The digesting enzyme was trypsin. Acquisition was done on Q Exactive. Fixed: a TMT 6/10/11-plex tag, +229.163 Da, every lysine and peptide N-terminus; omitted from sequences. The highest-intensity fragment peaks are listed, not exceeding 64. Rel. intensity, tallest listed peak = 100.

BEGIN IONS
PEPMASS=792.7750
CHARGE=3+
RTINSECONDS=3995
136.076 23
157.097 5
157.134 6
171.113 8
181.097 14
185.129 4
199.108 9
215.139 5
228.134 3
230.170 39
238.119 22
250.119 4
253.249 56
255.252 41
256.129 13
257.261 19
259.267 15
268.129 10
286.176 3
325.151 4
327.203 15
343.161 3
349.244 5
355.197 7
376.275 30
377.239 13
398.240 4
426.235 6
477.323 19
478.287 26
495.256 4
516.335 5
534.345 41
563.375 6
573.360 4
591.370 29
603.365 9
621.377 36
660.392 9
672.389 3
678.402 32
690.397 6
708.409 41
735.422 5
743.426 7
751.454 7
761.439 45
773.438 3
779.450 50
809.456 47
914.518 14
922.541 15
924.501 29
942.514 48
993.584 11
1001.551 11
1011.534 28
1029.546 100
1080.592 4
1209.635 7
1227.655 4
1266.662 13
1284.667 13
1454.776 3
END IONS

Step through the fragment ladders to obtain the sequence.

The precursor sits at m/z 792.7750 with charge 3+, so the neutral mass is 2375.303 Da.

y series, reading in from the C-terminus, initial value water plus a proton (19.018):
y1 376.275: +357.257 = K(+229.16)
y2 477.323: +101.048 = T
y3 534.345: +57.022 = G
y4 621.377: +87.032 = S
y5 708.409: +87.032 = S
y6 809.456: +101.047 = T
y7 922.541: +113.085 = L/I
y8 993.584: +71.043 = A
Last y -> MH+ (whole peptide): 1382.73 = a gap, not read here

Beginning at a proton (1.007), read the b ions from the N-terminus:
b1 377.239: +376.232 = F with the terminal +229.16
b2 478.287: +101.048 = T
b3 591.370: +113.083 = L/I
b4 678.402: +87.032 = S
b5 779.450: +101.048 = T
b6 942.514: +163.064 = Y
b7 1029.546: +87.032 = S
b9 1227.655: +198.109 = a gap, perhaps P + T
b10 1284.667: +57.012 = G
b12 1454.776: +170.109 = a gap, perhaps A + V, or G + L/I

Joining the ladders at b 1284.667 and y 993.584: 99.07 = V

So far the sequence reads FTLSTYS{198.109}GVALTSSGTK, with masses in place of the unread parts. L = Leu or Ile.

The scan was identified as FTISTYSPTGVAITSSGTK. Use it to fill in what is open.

Gap 198.109 -> PT (198.100)
Peptide mass: 2375.299 Da (calculated).

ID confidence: 0.99
What each peak is: 1029.546 b7+, 779.450 b5+, 942.514 b6+, 809.456 y6+, 761.439 b5-H2O+, 534.345 y3+, 708.409 y5+, 230.170 whole tag, 621.377 y4+, 678.402 b4+, 376.275 y1+, 591.370 b3+, 924.501 b6-H2O+, 1011.534 b7-H2O+, 478.287 b2+, 136.076 imm(Y), 238.119 PTG-H2O internal, 477.323 y2+, 922.541 y7+, 914.518 a6+, 181.097 PT-H2O internal, 377.239 b1+, 256.129 PTG internal, 1284.667 b10+, 1266.662 b10-H2O+, 993.584 y8+, 1001.551 a7+, 199.108 PT internal, 660.392 b4-H2O+, 603.365 y4-H2O+, 171.113 VA internal, 355.197 PTGV internal, 1209.635 b9-H2O+, 751.454 a5+, 426.235 PTGVA internal, 563.375 a3+, 157.134 AI-CO internal, 690.397 y5-H2O+, 215.139 TI internal, 516.335 y3-H2O+, 157.097 GV internal, 349.244 a1+, 1227.655 b9+, 185.129 AI internal, 573.360 b3-H2O+, 286.176 AIT internal, 228.134 GVA internal, 1454.776 b12+, 343.161 SPTG internal